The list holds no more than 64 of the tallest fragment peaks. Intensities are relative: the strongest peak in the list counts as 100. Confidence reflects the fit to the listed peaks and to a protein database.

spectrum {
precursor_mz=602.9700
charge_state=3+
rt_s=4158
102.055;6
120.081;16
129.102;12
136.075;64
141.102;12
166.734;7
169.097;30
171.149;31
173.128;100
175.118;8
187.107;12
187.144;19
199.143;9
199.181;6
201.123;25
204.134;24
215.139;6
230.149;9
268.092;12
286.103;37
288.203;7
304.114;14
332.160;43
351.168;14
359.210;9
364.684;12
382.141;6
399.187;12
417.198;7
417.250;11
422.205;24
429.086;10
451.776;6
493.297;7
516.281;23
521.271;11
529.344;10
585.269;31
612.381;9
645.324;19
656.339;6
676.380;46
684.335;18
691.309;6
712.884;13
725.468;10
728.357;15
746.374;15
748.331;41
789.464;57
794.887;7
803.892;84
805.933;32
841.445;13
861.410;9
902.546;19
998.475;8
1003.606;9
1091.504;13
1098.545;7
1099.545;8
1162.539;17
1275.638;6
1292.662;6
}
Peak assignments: 204.134: y2 | 351.168: y3 | 422.205: y4 | 585.269: y5 | 748.331: y6 | 861.410: y7 | 1091.504: y9 | 1162.539: y10 | 803.892: y14^2 | 201.123: b2 | 187.107: y2-NH3 | 521.271: y5-CH4SO | 684.335: y6-CH4SO | 1098.545: y10-CH4SO | 794.887: y14-H2O^2 | 173.128: a2 | 141.102: internal-PA-CO | 169.097: internal-PA | 187.144: internal-TL-CO | 215.139: internal-TL | 332.160: internal-PAY | 382.141: internal-YAM[Oxidation] | 516.281: internal-PAYLA | 645.324: internal-PAYLAE | 102.055: imm(E) | 136.075: imm(Y) | 1099.545: y10-CH4SO iso1
Best hit: SIPAYLAETLYYAM[Oxidation]KG
Certainty: very strong, 99%
PTMs: oxidation on M14 | Chemical formula: C84H127N17O25S | Calculated monoisotopic mass: 1805.8910 Da | Precursor mass error: -1.5 ppm | Bonds covered: 9 of 15 | Protein's organism: Homo sapiens | Neutral mass: 1805.888 Da | Stretches of unproven order: S1-I2, P3-L6, E8-T9, K15-G16

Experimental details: The sample originates from Homo sapiens. Sample conditions: clinical group: histologically normal; time: fetal; material: placenta; extract: SDS-PAGE gel protein fractionation; method: gel fractionation, LTQ Orbitrap Velos; fraction: 17. The fragments were produced by HCD.